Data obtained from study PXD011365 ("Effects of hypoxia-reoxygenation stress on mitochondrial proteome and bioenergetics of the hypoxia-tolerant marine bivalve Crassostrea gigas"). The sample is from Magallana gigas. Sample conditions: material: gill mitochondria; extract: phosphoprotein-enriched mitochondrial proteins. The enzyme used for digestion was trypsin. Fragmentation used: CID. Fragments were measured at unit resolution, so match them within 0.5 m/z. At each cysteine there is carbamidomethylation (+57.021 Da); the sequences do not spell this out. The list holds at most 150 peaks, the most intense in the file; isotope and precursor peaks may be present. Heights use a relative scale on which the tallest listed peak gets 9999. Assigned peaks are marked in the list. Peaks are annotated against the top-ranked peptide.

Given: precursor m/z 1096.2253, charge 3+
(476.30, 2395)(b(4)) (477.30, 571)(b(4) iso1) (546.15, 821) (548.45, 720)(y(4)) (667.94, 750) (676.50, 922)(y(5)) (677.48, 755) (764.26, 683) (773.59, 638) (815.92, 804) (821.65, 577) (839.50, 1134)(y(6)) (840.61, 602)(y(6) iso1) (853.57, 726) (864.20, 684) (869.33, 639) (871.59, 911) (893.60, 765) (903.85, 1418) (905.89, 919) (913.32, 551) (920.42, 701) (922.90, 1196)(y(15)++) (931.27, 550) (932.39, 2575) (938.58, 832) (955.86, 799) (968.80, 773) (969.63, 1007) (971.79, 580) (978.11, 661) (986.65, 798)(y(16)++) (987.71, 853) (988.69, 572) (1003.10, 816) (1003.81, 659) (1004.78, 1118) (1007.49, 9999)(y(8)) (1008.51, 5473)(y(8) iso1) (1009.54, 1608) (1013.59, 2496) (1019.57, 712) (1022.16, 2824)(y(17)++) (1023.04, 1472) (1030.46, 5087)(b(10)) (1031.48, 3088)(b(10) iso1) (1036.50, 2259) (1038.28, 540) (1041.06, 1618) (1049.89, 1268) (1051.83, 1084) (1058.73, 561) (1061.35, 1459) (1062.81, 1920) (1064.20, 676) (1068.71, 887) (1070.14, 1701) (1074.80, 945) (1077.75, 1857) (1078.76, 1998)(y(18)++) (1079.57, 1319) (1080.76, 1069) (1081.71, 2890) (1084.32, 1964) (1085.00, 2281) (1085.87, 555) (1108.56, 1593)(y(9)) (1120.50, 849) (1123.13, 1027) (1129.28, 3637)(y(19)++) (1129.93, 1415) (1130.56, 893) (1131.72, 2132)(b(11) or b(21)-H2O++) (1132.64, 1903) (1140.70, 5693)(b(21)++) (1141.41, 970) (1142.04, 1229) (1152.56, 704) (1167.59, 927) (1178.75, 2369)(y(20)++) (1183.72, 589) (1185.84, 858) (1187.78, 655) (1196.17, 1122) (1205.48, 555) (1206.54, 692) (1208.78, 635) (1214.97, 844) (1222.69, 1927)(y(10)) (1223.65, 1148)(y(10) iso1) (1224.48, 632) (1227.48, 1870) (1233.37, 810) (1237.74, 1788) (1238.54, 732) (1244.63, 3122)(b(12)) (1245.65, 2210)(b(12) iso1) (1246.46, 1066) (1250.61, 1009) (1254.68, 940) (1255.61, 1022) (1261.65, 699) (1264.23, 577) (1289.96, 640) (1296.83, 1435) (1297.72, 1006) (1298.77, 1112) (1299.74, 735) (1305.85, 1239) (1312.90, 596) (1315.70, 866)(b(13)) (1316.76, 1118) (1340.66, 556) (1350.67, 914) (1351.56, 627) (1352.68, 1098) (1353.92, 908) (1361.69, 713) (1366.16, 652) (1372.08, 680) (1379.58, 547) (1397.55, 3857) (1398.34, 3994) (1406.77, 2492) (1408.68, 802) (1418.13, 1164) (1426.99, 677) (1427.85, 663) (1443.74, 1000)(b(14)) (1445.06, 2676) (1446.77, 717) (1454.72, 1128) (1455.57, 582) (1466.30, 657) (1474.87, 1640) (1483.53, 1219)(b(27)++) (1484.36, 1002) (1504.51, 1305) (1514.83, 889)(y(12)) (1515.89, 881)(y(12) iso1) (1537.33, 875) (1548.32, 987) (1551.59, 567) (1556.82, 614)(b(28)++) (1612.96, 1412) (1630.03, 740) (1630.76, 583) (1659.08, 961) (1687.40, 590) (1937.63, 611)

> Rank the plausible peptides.
FNVDPSTGLVTLAQTLDYENTPAYQLLFR - 0.99

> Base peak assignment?
The peak at m/z 1007.49 comes from y(8), that is, the last 8 residues (PAYQLLFR), charge 1+.

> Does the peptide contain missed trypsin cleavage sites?
Count: 0.

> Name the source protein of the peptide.
Cadherin-23 (CGI_10025805, K1PXB6), residues 606 to 634 (shared; other genes: 1).

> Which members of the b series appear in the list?
b4, b10, b12, b13, b14, b21, b27 and b28.